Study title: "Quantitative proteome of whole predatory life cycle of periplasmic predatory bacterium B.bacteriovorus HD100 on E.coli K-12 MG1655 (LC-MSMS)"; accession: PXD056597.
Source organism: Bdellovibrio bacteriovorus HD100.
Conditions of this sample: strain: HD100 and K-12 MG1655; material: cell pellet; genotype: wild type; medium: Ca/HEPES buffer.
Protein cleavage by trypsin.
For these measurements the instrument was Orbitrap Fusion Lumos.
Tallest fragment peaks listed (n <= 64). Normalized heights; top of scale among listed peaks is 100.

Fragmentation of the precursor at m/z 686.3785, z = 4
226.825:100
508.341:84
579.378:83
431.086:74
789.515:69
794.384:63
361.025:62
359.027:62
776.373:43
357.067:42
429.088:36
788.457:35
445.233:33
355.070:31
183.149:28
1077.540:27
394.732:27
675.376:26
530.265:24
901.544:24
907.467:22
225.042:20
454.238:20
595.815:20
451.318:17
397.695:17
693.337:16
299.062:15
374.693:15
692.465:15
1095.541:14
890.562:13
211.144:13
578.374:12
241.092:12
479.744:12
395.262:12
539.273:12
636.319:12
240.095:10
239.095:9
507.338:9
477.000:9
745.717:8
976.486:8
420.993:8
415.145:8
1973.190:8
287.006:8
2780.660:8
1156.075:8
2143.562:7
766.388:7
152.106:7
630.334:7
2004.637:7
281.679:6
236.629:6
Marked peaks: 451.32 [y1 +K[TMTpro]], 508.34 [y2 +G], 579.38 [y3 +A], 692.47 [y4 +I], 789.52 [y5 +P], 395.26 [y5²⁺], 890.56 [y6 +T], 636.32 [b3 +[TMTpro]-DSE], 693.34 [b4 +G], 794.38 [b5 +T], 907.47 [b6 +I], 1095.54 [b8 +ST], 281.68 [y3-NH3²⁺], 776.37 [b5-H2O], 976.49 [b7-H2O], 1077.54 [b8-H2O], 766.39 [a5]
Rank 1: [TMTpro]-DSEGTISTILTESDVTPIAGK[TMTpro] - 99%
Theoretical neutral mass: 2741.4832 Da | Matched intensity: 36% | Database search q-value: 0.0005 | Protein's organism: Bdellovibrio bacteriovorus | Neutral mass: 2741.485 Da